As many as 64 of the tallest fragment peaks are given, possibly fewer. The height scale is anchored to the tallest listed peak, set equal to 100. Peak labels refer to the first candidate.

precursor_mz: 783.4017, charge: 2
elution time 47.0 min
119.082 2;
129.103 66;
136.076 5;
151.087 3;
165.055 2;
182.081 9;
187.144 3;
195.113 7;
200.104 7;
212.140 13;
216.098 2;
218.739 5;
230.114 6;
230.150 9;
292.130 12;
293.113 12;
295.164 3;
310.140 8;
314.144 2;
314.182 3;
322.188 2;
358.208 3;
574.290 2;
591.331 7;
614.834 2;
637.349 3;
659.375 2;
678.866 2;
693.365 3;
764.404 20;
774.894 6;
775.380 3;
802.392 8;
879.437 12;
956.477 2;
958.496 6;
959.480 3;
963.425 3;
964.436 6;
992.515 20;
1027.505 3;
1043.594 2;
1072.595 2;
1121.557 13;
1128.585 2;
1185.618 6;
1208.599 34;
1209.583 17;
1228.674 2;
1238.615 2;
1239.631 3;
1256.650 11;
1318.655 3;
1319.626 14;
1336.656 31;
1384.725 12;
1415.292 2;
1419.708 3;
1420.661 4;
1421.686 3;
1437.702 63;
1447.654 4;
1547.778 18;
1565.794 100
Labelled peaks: prec (1565.794), y12 (1437.702), y10 (1208.599), y11 (1336.656), y8 (992.515), y6 (764.404), y11-NH3 (1319.626), y9 (1121.557), b2-H2O (212.140), y7 (879.437), y2-H2O (292.130), y2-NH3 (293.113), b12 (1384.725), b11 (1256.650), b2 (230.150), y1 (182.081), b7 (802.392), y2 (310.140), AQ internal (200.104), TQ internal (230.114), b10 (1185.618), b8 (958.496), prec-NH3²⁺ (774.894), imm(Y) (136.076), y12-NH3 (1420.661), b3 (358.208), y12-H2O (1419.708), y11-H2O (1318.655), b11-NH3 (1239.631), b5 (574.290), a11 (1228.674), NAQ internal (314.144), QS internal (216.098)
Sequences that fit:
- KTQSELDRINAQY, 99%
Bond coverage: 11 of 12
Species: Homo sapiens
Residues whose order the peaks leave open: I9-N10

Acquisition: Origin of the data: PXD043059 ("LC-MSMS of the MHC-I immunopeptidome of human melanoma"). Biological source: Homo sapiens. Conditions of this sample: extract: MHC class I immunoprecipitated peptides. No protease step here; the peptides were measured undigested. MS/MS acquired on orbitrap.